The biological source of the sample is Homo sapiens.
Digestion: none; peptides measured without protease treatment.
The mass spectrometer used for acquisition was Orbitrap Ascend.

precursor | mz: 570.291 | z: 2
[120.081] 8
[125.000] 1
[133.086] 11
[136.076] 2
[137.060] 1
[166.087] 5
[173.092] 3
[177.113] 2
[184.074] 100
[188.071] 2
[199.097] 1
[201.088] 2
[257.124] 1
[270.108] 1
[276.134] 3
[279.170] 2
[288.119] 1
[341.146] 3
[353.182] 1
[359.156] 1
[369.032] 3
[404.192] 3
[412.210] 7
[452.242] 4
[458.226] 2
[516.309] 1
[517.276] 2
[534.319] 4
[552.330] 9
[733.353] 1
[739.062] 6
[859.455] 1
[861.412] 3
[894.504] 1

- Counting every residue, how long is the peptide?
  It has 10 residues.

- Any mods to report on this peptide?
  No.

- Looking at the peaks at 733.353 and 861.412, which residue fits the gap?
  The peaks are 128.059 apart, matching glutamine (Q) with residue mass 128.059.

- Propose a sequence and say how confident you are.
  AESAVFQQLF, probability 99%

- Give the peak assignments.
  Imm-F (120.081) | y1 (166.087) | a2 (173.092) | b2 (201.088) | b3-H2O (270.108) | y2 (279.170) | b3 (288.119) | b4-H2O (341.146) | b4 (359.156) | b5 (458.226) | y4-H2O (517.276) | b7 (733.353) | b8 (861.412)

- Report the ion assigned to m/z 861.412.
  The ion b8 gives the peak at m/z 861.412; it corresponds to the first 8 residues (AESAVFQQ), charge 1+.

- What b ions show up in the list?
  b2, b3, b4, b5, b7 and b8.

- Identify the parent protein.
  Villin-1 (VIL1, P09327), residues 337 to 346.

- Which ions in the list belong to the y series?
  y1 and y2.